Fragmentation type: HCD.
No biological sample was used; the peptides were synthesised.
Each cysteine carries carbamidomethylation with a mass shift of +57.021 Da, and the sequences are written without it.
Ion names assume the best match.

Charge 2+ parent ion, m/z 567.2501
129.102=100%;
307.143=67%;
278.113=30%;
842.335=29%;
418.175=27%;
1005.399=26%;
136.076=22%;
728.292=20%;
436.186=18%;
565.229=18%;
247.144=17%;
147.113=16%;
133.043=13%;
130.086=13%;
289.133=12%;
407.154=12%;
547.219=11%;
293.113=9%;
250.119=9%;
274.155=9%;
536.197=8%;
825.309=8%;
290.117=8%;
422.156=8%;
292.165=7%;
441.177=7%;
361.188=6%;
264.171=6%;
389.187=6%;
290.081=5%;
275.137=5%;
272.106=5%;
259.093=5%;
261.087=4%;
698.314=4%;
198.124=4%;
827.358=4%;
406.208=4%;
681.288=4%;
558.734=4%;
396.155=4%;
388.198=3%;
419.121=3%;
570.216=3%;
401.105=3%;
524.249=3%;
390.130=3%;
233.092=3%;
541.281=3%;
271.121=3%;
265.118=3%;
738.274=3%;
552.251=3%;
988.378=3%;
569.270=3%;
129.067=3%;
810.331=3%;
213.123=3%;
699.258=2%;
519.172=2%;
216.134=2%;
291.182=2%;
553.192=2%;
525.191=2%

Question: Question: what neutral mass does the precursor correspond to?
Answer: Applying (m/z − 1.00728) × 2 yields 1132.486 Da.

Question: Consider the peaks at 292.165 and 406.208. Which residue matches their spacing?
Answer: Spacing 114.043 -> asparagine (N), residue mass 114.043.

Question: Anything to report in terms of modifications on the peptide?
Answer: No, none to report.

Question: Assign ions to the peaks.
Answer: y1 +K (147.113), y2 +C (307.143), y3 +E (436.186), y4 +E (565.229), y5 +Y (728.292), y6 +N (842.335), y7 +Y (1005.399), b2 +KY (292.165), b3 +N (406.208), b4 +Y (569.270), b5 +E (698.314), b6 +E (827.358), y1-H2O (129.102), y1-NH3 (130.086), y2-H2O (289.133), y2-NH3 (290.117), y3-H2O (418.175), y4-H2O (547.219), y6-NH3 (825.309), y7-NH3 (988.378), b2-H2O (274.155), b2-NH3 (275.137), b3-H2O (388.198), b4-NH3 (552.251), b5-NH3 (681.288), b6-NH3 (810.331), a2 (264.171), a4 (541.281), precursor-NH3^2 (558.734), internal-YN-CO (250.119), internal-EE (259.093), internal-YE-CO (265.118), internal-YN (278.113), internal-EC (290.081), internal-YE (293.113), internal-NYE (407.154), internal-EEC (419.121), internal-YEE (422.156), internal-YNY (441.177), internal-NYEE (536.197), internal-YNYE (570.216), imm C(cam) (133.043), imm Y (136.076)

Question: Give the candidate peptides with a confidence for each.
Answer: {"KYNYEECK": "near certain"}

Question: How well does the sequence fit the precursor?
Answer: -0.2 ppm, based on a calculated m/z of 567.2502.

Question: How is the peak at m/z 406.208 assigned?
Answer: It is b3 at m/z 406.208: the first 3 residues (KYN), charge 1+.

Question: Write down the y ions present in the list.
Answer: y1, y2, y3, y4, y5, y6 and y7.

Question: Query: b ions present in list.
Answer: b2, b3, b4, b5 and b6.